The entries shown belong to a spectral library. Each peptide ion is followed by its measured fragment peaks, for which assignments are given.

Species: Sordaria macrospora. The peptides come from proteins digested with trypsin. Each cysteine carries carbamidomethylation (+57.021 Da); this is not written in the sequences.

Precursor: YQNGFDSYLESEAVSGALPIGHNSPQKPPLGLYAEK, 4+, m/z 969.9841
- 275.102 | 2 <b2-NH3>
- 288.119 | 3 <internal SEA>
- 292.129 | 7 <b2>
- 328.116 | 2
- 406.169 | 2 <b3>
- 510.257 | 2 <y4>
- 606.299 | 2 <internal PIGHNS>
- 610.260 | 3 <b5>
- 680.362 | 2 <y6>
- 725.287 | 3 <b6>
- 780.328 | 1
- 795.294 | 1 <b7-NH3>
- 812.320 | 3 <b7>
- 890.505 | 2 <y8>
- 958.362 | 2 <b8-NH3>
- 959.519 | 6
- 975.377 | 7 <b8>
- 987.549 | 33 <y9>
- 1071.444 | 2 <b9-NH3>
- 1088.469 | 8 <b9>
- 1115.654 | 2 <y10>
- 1137.629 | 11 <y22 2+>
- 1138.612 | 2
- 1139.090 | 5
- 1187.167 | 3
- 1187.653 | 8
- 1196.583 | 1
- 1200.444 | 1
- 1217.516 | 9 <b10>
- 1222.681 | 2 <y24 2+>
- 1224.148 | 1
- 1286.516 | 2
- 1286.537 | 2 <b11-H2O>
- 1287.647 | 4
- 1304.539 | 2 <b11>
- 1340.759 | 7 <y12>
- 1415.561 | 7 <b12-H2O>
- 1427.788 | 3 <y13>
- 1433.579 | 4 <b12>
- 1452.291 | 1
- 1452.748 | 2
- 1486.607 | 2 <b13-H2O>
- 1504.621 | 12 <b13>
- 1542.837 | 2
- 1678.896 | 3 <y15>
- 1735.914 | 8 <y16>
- 1736.890 | 3
- 1799.935 | 2
- 1848.962 | 2
- 1928.032 | 9 <y18-H2O>
- 1946.046 | 100 <y18>
- 2041.099 | 3 <y19-H2O>
- 2059.115 | 2
- 2059.138 | 17 <y19>
- 2130.160 | 10 <y20>
- 2187.189 | 41 <y21>
- 2257.209 | 4 <y22-NH3>
- 2274.223 | 56 <y22>
- 2355.260 | 1 <y23-H2O>
- 2373.268 | 1 <y23>
- 2444.324 | 12 <y24>
- 2575.402 | 5
- 2660.406 | 11 <y26>
- 2789.411 | 9 <y27>
Posterior probability: 99%